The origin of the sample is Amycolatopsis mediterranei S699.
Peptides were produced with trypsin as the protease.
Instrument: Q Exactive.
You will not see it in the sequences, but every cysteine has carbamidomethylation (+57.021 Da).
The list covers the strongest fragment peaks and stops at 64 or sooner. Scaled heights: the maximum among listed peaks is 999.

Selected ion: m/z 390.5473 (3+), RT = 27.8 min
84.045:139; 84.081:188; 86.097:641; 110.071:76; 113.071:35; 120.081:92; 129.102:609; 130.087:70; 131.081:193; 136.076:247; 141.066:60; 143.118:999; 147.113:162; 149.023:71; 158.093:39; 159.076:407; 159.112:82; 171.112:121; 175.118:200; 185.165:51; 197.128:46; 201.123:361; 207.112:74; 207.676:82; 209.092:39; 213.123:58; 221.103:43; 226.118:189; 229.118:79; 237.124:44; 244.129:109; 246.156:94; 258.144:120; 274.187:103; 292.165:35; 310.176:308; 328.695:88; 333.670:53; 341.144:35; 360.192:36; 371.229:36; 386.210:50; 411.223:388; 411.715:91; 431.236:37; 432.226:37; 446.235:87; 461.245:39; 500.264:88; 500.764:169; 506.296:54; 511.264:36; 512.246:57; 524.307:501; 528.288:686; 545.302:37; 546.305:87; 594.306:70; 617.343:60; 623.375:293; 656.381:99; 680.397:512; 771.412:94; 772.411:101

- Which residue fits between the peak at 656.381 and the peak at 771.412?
  Gap of 115.031 observed, consistent with residue mass 115.027 for aspartate (D).

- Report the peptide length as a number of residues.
  11 residues in total.

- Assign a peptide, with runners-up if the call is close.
  1. GIDLDKPNAAR (prob. 99%)

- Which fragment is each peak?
  143.12 (a2), 528.29 (y5), 86.10 (immonium L/I), 175.12 (y1), 84.08 (immonium K-NH3), 171.11 (b2), 258.14 (a3), 656.38 (y6), 771.41 (y7), 246.16 (y2), 500.26 (y9++), 328.70 (y6++), 386.21 (y7++), 158.09 (y1-NH3), 431.24 (y4), 511.26 (y5-NH3)

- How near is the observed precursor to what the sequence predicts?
  Error in ppm: 0.0 (calculated m/z 390.5473).

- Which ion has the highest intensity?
  The peak at m/z 143.118 is assigned to a2, which represents the first 2 residues (GI), charge 1+, minus CO.